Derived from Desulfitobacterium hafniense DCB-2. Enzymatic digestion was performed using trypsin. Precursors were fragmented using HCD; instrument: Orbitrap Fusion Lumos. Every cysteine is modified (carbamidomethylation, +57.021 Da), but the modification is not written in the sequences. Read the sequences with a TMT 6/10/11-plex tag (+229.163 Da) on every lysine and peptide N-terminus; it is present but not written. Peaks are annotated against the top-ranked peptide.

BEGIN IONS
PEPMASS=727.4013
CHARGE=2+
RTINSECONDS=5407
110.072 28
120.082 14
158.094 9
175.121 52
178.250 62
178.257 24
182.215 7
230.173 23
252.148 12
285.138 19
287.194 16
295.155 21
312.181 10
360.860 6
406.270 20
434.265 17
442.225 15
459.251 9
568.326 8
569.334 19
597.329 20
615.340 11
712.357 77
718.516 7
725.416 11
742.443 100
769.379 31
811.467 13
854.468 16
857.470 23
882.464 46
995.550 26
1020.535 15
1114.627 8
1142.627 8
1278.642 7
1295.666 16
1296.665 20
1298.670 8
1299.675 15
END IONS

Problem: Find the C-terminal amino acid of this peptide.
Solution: Residue: arginine (R).

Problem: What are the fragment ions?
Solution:
y1 +R 175.121
y2 +H 312.181
y3 +F 459.251
y6 +GII 742.443
y7 +D 857.470
y8 +Y 1020.535
b1 +G 287.194
b2 +F 434.265
b3 +Y 597.329
b4 +D 712.357
b5 +G 769.379
b6 +I 882.464
b7 +I 995.550
b8 +F 1142.627
y1-17 158.094
y2-17 295.155
y3-17 442.225
y6-17 725.416
a2 406.270
a3 569.334
a6 854.468
a8 1114.627
int. FH 285.138
imm(H) 110.072
imm(F) 120.082
intact tag 230.173

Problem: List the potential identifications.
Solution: GFYDGIIFHR, probability 99%

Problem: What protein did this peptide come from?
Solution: Peptidyl-prolyl cis-trans isomerase (Dhaf_2997, B8FYU7), residues 46 to 55.